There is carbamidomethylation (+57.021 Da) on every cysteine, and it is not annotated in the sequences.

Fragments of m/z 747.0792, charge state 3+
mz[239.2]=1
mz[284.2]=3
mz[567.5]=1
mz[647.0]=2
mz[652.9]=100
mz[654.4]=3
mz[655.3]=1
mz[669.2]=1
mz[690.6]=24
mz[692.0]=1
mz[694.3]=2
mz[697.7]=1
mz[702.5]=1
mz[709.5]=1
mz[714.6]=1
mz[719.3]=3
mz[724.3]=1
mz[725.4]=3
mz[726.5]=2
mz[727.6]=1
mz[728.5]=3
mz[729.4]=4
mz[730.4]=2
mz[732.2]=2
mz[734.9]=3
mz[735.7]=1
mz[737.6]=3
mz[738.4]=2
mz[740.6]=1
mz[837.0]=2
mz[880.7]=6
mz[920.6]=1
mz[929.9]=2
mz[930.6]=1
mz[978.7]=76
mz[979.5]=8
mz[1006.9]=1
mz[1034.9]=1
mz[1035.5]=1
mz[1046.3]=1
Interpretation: GLLPVSENDLESTSKVNIPVK (confidence 90%)
PTMs: none | Error: +2.3 ppm | Cleavages seen: 4 of 20 | Order taken from the database: G1-L2, P4-V5, E7-K21
Assigned peaks: 837.0 (y15++), 880.7 (y16++), 978.7 (y18++), 652.9 (y18+++), 690.6 (y19+++), 284.2 (b3)

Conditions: Sample conditions: run type: standard; material: synthetic tryptic peptide pool. The fragmentation method was CID, and the measurements were made on Orbitrap Fusion ETD. Fragment m/z values are accurate only to about 0.5. The peptides are synthetic standards.